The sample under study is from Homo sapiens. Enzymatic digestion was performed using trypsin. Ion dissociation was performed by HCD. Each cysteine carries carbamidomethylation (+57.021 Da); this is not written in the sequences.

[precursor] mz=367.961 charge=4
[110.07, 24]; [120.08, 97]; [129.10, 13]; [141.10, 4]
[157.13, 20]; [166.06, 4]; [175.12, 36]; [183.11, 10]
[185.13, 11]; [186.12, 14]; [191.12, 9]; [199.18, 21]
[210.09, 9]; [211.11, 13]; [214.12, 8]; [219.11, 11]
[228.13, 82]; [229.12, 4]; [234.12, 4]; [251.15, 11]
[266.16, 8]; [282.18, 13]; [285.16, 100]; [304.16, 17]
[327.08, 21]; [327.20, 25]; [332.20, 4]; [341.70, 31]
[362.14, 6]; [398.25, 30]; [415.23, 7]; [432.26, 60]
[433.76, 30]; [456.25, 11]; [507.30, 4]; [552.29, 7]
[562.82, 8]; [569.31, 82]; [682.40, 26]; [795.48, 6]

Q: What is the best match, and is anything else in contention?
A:
#1 LNVEFALIHKER (0.99)

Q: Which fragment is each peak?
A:
285.16  y4^2
120.08  immonium F
569.31  y4
228.13  b2
432.26  y3
175.12  y1
341.70  y5^2
433.76  y7^2
398.25  y6^2
682.40  y5
327.20  b3
110.07  immonium H
157.13  int(AL-CO)
304.16  y2
186.12  int(NV-CO)
211.11  b2-NH3
185.13  int(AL)
456.25  b4
251.15  int(IH)
219.11  int(FA)
191.12  int(FA-CO)
562.82  y9-H2O^2
266.16  int(HK)
214.12  int(NV)
552.29  y4-NH3
415.23  y3-NH3
795.48  y6
332.20  int(FAL)
507.30  y8^2
229.12  int(VE)

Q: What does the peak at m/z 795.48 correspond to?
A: The signal at m/z 795.48 is annotated y6: the last 6 residues (LIHKER), charge 1+.